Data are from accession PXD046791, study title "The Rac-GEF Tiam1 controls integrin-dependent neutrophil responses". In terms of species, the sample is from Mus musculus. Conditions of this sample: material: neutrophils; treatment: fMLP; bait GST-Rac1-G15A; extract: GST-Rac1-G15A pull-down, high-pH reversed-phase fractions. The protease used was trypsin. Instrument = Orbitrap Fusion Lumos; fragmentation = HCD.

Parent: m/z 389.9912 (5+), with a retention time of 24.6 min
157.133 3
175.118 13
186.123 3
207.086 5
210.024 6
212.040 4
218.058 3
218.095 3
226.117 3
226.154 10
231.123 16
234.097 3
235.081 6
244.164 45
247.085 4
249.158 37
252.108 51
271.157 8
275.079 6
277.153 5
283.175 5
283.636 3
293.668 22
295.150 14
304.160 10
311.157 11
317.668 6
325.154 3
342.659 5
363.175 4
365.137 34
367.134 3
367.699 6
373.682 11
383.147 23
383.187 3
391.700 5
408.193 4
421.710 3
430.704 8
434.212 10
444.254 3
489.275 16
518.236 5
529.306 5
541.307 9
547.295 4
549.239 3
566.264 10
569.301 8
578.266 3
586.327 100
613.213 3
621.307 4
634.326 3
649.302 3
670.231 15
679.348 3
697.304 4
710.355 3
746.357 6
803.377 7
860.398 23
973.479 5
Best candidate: YIADKHNMLGGC(cam)PK(cam)ER
Probability correct: 75%
Other possibilities: other (25%)
Precursor neutral mass: 1944.920 Da
Peaks accounted for: 175.12: y1; 304.16: y2; 489.28: y3; 586.33: y4; 293.67: y4 2+; 746.36: y5; 373.68: y5 2+; 803.38: y6; 860.40: y7; 430.70: y7 2+; 973.48: y8; 277.15: b2; 421.71: b7 2+; 325.15: b8 3+; 569.30: y4-NH3; 710.36: b6-H2O; 249.16: a2; 218.06: internal GC(cam); 252.11: internal HN; 275.08: internal GGC(cam); 283.18: internal PK(cam); 383.15: internal HNM